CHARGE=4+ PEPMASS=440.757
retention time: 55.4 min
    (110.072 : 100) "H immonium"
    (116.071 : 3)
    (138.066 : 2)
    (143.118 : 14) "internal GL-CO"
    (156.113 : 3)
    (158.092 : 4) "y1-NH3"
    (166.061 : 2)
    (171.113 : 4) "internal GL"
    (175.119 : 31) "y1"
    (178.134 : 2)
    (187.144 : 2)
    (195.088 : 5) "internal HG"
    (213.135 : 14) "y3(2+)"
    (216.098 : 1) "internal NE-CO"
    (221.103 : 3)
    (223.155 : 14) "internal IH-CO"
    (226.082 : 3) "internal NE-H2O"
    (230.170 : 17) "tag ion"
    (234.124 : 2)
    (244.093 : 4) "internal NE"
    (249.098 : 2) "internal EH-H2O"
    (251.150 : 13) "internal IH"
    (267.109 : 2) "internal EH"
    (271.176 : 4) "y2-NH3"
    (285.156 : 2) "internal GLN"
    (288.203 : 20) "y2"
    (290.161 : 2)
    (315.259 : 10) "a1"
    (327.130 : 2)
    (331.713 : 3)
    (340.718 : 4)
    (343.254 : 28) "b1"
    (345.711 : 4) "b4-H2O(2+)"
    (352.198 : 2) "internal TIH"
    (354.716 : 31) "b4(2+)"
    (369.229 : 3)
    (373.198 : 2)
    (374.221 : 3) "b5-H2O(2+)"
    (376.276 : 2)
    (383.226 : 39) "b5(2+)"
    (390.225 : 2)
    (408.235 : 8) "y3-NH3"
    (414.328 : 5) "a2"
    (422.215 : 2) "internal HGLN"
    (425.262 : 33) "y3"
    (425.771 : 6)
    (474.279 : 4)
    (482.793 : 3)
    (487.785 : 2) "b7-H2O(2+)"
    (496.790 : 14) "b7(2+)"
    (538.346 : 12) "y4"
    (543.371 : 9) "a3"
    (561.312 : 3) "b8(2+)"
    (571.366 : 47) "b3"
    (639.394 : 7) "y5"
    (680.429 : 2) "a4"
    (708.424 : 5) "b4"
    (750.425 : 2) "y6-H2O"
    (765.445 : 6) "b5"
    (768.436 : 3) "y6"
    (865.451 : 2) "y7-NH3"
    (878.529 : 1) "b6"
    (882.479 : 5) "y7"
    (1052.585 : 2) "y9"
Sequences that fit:
1. [+229.1629]-LVEHGLNETIHIR (confidence 99%)
Mods: a TMT 6/10/11-plex tag on the N-terminus; Calculated monoisotopic mass: 1758.9944 Da; Matched intensity: 91%; Species: Homo sapiens; Neutral mass: 1758.999 Da

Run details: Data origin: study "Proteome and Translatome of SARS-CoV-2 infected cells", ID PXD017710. The sample was prepared from Homo sapiens. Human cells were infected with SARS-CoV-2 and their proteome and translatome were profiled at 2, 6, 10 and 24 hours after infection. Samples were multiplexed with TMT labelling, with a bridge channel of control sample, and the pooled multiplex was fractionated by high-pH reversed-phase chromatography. The sample: run type: fraction series; material: cells; fraction: 4. The enzyme used for digestion was trypsin. Setup: Q Exactive HF, HCD.